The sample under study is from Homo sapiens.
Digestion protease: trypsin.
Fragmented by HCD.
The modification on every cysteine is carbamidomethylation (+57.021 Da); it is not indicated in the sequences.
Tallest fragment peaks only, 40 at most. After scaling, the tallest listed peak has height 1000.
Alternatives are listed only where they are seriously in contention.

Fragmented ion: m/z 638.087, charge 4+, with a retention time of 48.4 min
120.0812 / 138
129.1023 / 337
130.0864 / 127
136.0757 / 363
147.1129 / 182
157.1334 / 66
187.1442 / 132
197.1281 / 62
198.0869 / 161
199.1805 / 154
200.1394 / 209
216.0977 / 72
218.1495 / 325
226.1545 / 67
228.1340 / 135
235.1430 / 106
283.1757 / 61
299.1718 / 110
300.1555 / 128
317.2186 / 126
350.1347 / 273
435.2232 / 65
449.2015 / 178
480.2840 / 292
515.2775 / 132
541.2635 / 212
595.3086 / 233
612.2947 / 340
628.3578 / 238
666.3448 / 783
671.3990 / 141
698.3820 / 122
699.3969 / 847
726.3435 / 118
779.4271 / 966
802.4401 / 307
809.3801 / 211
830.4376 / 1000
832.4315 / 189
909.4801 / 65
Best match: IRGGMLAMPKDEAANTLIADYVAK as its M+1 isotope - 90%
Chemical formula: C111H186N30O34S2
Matched intensity: 83%
Cleavages seen: 11 of 23
From protein: Collectin-10 (COLEC10, Q9Y6Z7)
Observed mass: 2548.319 Da (M+1 peak)
Residues whose order the peaks leave open: I1-M5, P9-L17
What each peak is:
147.11  y1
218.15  y2
317.22  y3
480.28  y4
595.31  y5
666.34  y6
779.43  y7
515.28  b5
628.36  b6
699.40  b7
830.44  b8
129.10  y1-H2O
130.09  y1-NH3
200.14  y2-H2O
909.48  b9-H2O
671.40  a7
802.44  a8
198.09  internal NT-H2O
216.10  internal NT
226.15  internal PK
300.16  internal IAD
350.13  internal ADY
449.20  internal ADYV
541.26  internal PKDEA
612.29  internal PKDEAA
136.08  Y immonium